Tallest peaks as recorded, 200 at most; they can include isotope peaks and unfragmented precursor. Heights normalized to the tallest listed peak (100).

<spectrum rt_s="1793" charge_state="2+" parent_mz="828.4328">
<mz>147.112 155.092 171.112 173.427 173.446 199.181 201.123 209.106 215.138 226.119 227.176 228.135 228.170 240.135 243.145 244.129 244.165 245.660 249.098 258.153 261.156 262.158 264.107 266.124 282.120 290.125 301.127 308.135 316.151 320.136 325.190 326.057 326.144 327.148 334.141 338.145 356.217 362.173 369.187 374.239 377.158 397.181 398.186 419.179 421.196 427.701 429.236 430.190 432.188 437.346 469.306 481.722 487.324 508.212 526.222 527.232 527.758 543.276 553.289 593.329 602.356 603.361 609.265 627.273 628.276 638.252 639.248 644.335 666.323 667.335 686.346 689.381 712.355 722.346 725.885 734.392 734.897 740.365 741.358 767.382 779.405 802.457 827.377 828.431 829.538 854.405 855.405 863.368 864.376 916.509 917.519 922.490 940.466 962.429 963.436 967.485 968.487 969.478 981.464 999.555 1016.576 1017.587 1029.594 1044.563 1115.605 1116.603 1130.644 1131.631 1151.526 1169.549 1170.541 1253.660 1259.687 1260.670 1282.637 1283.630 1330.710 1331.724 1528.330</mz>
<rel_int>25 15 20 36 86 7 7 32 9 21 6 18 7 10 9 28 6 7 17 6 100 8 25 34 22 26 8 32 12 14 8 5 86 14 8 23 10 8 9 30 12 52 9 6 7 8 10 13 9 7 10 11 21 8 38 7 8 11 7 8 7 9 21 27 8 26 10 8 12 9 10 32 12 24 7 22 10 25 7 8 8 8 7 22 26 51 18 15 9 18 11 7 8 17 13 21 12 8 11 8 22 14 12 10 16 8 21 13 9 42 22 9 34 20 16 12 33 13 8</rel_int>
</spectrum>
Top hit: STHAETINISDLINK
Confidence: 0.99
Monoisotopic mass: 1654.8526 Da | Share of listed intensity explained: 56% | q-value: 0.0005 | Protein: DNA mismatch repair protein MutL (mutL, Q187T7) | Location: 164-178 | Species: Clostridioides difficile | Order not shown by the fragments: S1-T2
Annotation: y1 147.11, y2 261.16, y3 374.24, y4 487.32, y5 602.36, y6 689.38, y7 802.46, y8 916.51, y9 1029.59, y10 1130.64, y11 1259.69, y12 1330.71, y13 2+ 734.39, b3 326.14, b4 397.18, b5 526.22, b6 627.27, b7 740.37, b8 854.41, b8 2+ 427.70, b9 967.49, b10 2+ 527.76, b11 1169.55, b12 1282.64, y2-H2O 243.15, y2-NH3 244.13, y13-NH3 2+ 725.89, b3-H2O 308.14, b5-H2O 508.21, b6-H2O 609.27, b7-H2O 722.35, b11-H2O 1151.53, a4 369.19, precursor 2+ 828.43, int(LI-CO) 199.18, int(IS) 201.12, int(TI) 215.14, int(LI) 227.18, int(IN) 228.14, int(ISD) 316.15, int(HAE-H2O) 320.14, int(HAE) 338.15, int(ISDL) 429.24, int(NISD) 430.19, y2 isotope 262.16, b3 isotope 327.15, b4 isotope 398.19, b6 isotope 628.28, y13 2+ isotope 734.90, b8 isotope 855.41, y8 isotope 917.52, b9 isotope 968.49, b12 isotope 1283.63, y12 isotope 1331.72

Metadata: Species sampled: Clostridioides difficile 630. Recorded for this sample: strain: 630; material: cell lysate; extract: RNA-bait pull-down eluate (streptavidin beads). Proteins were subjected to digestion with trypsin. Tandem mass spectra were obtained on Orbitrap Fusion by means of HCD fragmentation.